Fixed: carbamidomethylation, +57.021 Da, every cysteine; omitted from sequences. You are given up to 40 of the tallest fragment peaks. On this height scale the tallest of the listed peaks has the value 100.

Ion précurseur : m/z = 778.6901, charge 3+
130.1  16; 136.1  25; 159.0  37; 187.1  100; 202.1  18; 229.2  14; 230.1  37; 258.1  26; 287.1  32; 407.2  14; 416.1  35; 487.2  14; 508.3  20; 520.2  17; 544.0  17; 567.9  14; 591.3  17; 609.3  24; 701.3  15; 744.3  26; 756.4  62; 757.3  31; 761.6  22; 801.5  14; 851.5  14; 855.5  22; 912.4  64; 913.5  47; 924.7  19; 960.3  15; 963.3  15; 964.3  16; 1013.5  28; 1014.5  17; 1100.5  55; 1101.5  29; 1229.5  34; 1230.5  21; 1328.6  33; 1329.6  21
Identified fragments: 407.2 y3 +MEK, 508.3 y4 +T, 609.3 y5 +T, 756.4 y6 +F, 855.5 y7 +V, 912.4 y8 +G, 1013.5 y9 +T, 1100.5 y10 +S, 1229.5 y11 +E, 1328.6 y12 +V, 924.7 y17²⁺, 960.3 y18²⁺ +A, 230.1 b1 +[+43.0058]-W, 287.1 b2 +G, 416.1 b3 +E, 487.2 b4 +A, 744.3 b7 +GAE, 964.3 b18²⁺, 130.1 y1-NH3, 258.1 y2-H2O, 591.3 y5-H2O, 851.5 y15-H2O²⁺, 202.1 a1, 136.1 imm. Y, 159.0 imm. W, 757.3 y6 iso1, 913.5 y8 iso1, 1014.5 y9 iso1, 1101.5 y10 iso1, 1230.5 y11 iso1, 1329.6 y12 iso1
Proposed sequence: [+43.0058]-WGEAGAEYVVESTGVFTTMEK
Conf.: 90%
Modified residues: carbamylation on the N-terminus
Elemental formula: C103H152N24O36S
Calculated mass: 2333.0522 Da
Bond coverage: 15 of 20
Precursor neutral mass: 2333.048 Da
Order taken from the database: G5-E7, Y8-V9, M19-K21

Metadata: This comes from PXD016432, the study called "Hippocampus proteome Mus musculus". Material from Mus musculus was analysed. The protein sample was treated with trypsin for digestion. The peptide ions were fragmented by HCD; the mass spectrometer was Orbitrap Fusion ETD. Low-resolution MS/MS; allow 0.5 m/z on fragment masses.